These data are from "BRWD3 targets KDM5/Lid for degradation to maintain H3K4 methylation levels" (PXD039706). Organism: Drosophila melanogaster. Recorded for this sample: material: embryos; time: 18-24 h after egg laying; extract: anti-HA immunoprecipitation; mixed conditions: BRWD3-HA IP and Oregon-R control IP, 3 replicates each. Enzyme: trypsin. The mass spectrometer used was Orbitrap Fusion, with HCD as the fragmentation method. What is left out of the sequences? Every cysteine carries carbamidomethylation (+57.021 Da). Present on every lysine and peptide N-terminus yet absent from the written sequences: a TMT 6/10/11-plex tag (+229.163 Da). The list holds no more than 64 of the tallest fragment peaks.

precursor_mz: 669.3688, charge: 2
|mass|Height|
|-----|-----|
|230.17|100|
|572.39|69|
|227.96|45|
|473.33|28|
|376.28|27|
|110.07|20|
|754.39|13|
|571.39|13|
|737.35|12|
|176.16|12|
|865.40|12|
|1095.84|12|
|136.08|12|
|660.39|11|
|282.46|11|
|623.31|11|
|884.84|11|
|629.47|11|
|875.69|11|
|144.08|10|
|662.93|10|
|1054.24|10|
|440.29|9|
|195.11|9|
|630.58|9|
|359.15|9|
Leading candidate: FMDNQPK
Reliability: 0.95
Alternative assignments: none close
PTMs: only the fixed ones | Chemical formula: C54[13C]8H98N12[15N]2O16S | Mass error: +1.2 ppm | Matched intensity: 38% | Bonds covered: 4 of 6 | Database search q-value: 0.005 | Precursor neutral mass: 1336.723 Da
Peak identities: 230.17 tag ion, 376.28 y1, 473.33 y2, 623.31 b3, 737.35 b4, 865.40 b5